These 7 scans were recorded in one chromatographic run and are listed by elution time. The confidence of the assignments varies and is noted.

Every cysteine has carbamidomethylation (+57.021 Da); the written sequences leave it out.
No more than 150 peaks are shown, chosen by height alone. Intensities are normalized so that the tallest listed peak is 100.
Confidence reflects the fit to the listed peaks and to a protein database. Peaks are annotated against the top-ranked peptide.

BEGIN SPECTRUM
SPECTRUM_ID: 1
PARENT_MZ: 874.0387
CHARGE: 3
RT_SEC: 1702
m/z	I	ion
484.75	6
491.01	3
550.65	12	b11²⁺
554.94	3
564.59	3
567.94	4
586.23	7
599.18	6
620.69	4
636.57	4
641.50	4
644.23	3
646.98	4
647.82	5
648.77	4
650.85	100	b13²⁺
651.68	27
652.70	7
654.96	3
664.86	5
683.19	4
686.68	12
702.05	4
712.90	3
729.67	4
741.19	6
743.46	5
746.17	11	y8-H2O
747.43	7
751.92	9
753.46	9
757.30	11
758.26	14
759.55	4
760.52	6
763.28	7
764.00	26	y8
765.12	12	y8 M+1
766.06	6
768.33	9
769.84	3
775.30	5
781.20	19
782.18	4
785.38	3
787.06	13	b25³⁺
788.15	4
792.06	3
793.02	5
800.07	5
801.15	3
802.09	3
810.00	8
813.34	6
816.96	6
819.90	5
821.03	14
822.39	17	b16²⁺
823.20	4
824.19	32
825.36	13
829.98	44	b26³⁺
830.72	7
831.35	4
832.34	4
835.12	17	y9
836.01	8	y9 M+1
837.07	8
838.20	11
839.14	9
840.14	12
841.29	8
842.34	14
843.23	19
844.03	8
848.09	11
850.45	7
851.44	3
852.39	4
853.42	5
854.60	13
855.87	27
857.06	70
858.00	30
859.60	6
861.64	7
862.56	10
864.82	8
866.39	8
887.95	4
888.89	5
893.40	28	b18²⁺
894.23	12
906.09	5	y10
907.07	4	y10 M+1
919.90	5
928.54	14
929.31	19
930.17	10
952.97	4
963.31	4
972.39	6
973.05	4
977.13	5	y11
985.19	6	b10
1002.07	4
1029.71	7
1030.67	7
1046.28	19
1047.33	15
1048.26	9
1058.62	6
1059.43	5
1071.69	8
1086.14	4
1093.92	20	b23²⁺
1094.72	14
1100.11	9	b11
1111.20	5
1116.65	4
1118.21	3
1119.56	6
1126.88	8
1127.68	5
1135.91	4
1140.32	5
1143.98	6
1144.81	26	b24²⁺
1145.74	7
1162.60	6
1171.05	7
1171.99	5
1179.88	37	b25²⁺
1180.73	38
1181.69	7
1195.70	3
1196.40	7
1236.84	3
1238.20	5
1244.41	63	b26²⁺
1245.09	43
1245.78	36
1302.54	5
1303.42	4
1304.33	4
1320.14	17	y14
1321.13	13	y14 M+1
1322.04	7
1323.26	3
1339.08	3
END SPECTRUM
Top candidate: KGDKPEGESGDAEPMDAAASN(+0.98)GATAEN
Confidence: strong
Observed mass: 2619.094 Da; Order not fixed by the main ion series: K1-G10, A12-E13, P14-D16, S20-A23

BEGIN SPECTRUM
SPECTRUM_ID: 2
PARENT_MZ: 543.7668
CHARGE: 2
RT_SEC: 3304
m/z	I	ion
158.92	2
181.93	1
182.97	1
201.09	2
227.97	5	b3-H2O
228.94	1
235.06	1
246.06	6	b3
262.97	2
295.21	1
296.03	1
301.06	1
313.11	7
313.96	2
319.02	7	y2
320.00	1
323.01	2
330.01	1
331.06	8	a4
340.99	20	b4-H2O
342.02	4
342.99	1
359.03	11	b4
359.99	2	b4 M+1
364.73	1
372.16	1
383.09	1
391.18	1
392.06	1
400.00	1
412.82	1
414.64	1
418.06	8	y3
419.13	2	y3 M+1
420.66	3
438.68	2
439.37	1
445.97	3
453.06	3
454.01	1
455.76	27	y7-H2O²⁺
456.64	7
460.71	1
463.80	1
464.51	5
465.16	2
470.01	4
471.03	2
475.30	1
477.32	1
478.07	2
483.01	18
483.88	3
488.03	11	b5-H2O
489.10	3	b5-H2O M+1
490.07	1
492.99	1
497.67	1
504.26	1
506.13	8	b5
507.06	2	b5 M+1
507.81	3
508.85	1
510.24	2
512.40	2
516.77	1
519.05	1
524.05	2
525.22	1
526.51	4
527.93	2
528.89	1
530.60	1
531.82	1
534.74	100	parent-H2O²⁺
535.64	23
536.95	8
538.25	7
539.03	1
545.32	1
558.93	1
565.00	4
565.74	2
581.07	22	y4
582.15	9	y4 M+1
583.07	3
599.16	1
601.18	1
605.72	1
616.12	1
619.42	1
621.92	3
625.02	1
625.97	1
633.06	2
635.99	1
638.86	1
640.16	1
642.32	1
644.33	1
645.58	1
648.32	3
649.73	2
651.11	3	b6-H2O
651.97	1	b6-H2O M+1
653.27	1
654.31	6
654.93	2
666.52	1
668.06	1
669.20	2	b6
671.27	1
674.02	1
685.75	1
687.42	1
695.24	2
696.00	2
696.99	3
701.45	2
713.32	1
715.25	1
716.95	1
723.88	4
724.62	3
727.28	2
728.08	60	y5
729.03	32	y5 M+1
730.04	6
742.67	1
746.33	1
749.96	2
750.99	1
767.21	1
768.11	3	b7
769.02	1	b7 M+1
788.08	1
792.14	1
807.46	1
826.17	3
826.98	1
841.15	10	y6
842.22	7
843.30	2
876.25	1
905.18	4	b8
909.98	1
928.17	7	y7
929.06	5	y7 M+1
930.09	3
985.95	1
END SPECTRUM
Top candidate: TGSIFYVHY
Confidence: very strong
Observed mass: 1085.519 Da; Order not fixed by the main ion series: T1-G2

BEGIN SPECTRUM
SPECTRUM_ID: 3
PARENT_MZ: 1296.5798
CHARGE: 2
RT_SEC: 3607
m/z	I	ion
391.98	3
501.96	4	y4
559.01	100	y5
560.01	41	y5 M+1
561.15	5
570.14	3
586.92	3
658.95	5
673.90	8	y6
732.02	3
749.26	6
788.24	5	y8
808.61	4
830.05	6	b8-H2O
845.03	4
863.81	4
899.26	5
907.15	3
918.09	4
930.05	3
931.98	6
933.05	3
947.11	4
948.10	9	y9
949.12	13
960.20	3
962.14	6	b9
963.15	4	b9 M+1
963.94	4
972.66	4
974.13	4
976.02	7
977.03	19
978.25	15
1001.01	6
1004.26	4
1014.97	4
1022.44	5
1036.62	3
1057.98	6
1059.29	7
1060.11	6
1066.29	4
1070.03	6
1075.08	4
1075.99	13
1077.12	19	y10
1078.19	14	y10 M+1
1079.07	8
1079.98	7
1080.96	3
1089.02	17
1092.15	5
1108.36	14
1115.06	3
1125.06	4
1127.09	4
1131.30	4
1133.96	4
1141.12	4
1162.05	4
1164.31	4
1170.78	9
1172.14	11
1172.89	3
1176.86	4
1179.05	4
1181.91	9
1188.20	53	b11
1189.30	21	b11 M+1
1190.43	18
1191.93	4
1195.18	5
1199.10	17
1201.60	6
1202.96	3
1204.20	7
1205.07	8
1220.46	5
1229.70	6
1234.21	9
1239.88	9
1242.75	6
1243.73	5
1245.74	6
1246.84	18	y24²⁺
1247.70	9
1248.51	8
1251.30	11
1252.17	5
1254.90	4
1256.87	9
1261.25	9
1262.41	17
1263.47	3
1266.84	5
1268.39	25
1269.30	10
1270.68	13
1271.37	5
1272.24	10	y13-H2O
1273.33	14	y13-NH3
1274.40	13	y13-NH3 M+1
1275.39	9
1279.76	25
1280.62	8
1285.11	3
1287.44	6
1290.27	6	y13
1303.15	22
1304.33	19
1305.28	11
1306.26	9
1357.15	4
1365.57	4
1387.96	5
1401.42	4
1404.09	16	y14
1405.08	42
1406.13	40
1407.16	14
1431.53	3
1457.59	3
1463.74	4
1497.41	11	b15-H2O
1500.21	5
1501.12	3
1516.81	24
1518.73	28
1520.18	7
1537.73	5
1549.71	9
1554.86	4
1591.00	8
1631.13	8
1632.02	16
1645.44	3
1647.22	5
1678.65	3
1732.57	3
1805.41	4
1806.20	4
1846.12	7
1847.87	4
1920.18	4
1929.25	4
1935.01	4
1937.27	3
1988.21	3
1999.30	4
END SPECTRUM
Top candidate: VPGYGLCTNIINGGVECGGN(+0.98)GPDDR
Confidence: strong
Observed mass: 2591.145 Da; Order not fixed by the main ion series: P2-N9, G13-V15, P22-R25

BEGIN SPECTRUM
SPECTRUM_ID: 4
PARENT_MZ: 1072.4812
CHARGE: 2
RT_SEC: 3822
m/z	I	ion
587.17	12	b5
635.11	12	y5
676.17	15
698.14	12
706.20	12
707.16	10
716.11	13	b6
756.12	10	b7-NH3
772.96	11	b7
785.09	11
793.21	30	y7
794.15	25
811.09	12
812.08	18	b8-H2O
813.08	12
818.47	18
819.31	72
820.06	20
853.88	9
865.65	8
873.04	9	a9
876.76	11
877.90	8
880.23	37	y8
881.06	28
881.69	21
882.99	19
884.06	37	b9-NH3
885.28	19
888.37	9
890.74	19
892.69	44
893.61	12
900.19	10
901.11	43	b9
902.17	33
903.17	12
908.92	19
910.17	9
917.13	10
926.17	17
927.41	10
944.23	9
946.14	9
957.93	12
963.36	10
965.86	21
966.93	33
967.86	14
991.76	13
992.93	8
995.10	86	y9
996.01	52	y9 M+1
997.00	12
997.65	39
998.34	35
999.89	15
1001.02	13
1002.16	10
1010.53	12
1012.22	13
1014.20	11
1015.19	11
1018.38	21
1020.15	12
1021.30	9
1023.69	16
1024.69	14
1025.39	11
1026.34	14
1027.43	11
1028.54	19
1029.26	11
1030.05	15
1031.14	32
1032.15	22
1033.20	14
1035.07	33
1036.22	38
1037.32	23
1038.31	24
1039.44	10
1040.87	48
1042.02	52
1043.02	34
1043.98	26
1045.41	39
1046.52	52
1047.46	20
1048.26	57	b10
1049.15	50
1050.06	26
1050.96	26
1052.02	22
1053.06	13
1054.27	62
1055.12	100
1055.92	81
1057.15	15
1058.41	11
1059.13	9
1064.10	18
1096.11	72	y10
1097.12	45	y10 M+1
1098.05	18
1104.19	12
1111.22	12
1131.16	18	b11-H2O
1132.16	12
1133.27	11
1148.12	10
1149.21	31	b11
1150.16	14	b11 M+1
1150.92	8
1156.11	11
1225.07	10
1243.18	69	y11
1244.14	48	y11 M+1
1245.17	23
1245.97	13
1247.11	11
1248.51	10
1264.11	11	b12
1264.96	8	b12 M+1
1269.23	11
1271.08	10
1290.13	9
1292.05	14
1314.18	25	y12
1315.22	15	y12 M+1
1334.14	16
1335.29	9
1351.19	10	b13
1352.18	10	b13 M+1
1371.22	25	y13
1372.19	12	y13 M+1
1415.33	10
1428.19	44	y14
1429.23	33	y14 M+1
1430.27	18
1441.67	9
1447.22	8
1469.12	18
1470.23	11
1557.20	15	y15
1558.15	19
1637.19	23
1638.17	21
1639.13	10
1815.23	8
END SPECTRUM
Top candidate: VLNMEEGGAFTN(+0.98)SSAEDMLK
Confidence: strong
Observed mass: 2142.948 Da; Order not fixed by the main ion series: V1-E5, S14-A15, E16-K20

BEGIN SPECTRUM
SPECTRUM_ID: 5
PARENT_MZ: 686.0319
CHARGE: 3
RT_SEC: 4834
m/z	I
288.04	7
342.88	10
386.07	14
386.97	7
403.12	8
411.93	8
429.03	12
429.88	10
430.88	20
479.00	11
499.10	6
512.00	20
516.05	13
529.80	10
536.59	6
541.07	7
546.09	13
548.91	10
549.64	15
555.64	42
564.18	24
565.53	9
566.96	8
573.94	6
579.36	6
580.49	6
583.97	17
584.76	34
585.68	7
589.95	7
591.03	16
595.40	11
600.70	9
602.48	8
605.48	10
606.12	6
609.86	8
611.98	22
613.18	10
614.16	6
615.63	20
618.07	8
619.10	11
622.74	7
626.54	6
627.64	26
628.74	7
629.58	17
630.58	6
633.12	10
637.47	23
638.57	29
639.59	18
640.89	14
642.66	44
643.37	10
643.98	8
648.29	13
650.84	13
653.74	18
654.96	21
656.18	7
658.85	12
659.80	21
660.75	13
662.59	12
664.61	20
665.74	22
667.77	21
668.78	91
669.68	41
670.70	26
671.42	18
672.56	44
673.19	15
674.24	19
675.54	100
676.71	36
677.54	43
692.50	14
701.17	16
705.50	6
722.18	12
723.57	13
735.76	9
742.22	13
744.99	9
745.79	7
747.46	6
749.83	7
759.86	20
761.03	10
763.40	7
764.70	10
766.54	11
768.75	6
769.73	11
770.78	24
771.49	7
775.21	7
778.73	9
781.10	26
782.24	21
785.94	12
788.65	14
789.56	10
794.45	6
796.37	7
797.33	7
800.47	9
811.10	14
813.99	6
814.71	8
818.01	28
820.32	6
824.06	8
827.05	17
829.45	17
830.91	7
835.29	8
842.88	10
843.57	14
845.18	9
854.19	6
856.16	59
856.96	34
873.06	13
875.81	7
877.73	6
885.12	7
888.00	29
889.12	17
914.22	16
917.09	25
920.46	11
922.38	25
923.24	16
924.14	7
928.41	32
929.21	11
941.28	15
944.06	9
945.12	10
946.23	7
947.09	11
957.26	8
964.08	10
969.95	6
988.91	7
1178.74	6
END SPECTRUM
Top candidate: unassigned
Observed mass: 2055.074 Da

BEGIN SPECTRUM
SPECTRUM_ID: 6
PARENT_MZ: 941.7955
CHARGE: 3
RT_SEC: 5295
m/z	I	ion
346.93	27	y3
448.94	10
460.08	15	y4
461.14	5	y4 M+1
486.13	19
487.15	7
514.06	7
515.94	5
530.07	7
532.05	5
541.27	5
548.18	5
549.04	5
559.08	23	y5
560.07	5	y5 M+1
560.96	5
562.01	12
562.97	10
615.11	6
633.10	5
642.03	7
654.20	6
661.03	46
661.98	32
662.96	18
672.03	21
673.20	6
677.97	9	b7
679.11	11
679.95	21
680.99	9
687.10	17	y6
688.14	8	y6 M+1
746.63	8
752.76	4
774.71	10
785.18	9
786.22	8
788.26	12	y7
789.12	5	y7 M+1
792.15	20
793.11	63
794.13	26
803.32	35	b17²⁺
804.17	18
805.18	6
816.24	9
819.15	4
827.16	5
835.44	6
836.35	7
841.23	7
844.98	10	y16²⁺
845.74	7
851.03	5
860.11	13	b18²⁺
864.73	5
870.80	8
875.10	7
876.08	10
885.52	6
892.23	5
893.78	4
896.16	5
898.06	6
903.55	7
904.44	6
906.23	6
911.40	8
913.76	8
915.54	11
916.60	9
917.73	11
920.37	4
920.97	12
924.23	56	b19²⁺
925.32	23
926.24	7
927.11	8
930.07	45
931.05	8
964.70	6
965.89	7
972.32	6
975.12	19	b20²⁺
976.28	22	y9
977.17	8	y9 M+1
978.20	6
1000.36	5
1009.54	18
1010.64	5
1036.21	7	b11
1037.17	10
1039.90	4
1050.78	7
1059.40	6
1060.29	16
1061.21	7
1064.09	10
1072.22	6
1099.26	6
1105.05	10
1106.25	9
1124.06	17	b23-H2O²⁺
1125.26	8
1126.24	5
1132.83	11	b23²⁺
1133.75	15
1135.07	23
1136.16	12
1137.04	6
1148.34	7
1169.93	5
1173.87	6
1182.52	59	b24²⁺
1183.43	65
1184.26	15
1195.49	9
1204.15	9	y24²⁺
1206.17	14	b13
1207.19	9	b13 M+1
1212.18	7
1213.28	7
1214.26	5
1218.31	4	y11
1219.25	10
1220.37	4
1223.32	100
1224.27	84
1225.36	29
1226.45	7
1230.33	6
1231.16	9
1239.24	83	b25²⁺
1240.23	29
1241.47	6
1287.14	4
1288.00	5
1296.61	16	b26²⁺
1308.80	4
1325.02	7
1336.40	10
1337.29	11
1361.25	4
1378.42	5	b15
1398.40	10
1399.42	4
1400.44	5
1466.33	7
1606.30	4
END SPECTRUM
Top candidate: TDAEGGFGSDVVATANILETSTQVIDGR
Confidence: strong
Observed mass: 2822.365 Da; Order not fixed by the main ion series: T1-E4, G5-F7, G8-V11, T14-A15, N16-I17, G27-R28

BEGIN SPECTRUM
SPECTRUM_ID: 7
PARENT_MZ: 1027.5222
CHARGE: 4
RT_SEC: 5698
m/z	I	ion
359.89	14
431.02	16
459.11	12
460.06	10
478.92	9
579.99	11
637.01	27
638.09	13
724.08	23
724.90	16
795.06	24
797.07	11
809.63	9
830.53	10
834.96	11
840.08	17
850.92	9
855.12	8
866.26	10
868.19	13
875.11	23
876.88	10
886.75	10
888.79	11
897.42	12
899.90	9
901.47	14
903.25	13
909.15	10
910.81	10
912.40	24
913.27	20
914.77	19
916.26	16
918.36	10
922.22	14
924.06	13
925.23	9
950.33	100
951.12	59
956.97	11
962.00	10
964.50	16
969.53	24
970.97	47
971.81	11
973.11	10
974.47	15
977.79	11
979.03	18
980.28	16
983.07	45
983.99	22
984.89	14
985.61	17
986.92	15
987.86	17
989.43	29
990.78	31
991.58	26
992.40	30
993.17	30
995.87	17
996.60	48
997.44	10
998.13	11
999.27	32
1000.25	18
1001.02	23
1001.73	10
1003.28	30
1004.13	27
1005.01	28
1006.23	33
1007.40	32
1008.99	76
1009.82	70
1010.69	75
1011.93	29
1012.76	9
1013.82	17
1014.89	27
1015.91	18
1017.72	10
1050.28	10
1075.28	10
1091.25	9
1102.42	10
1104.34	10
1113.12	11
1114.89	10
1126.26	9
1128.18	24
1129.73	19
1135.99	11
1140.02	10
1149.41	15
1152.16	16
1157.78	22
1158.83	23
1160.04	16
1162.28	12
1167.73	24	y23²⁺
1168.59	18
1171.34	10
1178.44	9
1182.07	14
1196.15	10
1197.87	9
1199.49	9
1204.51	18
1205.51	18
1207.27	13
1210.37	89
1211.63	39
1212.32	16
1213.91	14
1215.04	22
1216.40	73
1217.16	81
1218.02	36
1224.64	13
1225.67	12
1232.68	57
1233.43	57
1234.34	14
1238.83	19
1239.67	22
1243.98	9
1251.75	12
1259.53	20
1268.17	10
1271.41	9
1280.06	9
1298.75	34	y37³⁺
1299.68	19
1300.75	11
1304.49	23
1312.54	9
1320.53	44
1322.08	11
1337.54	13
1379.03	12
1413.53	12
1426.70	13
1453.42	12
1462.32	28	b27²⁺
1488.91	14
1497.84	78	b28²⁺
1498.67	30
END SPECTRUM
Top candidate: VIFVPDYNVSVAELLIPASELSQHISTAGMEASGTSNMK as its M+1 isotope
Confidence: weak
Runners-up: VVFIPDYNVSVAELLIPASELSQHISTAGMEASGTSNMK as its M+1 isotope [very weak]
Observed mass: 4106.060 Da (M+1 peak)

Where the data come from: Enzyme: trypsin. How were the ions fragmented? By CID. Fragment m/z values are accurate only to about 0.5.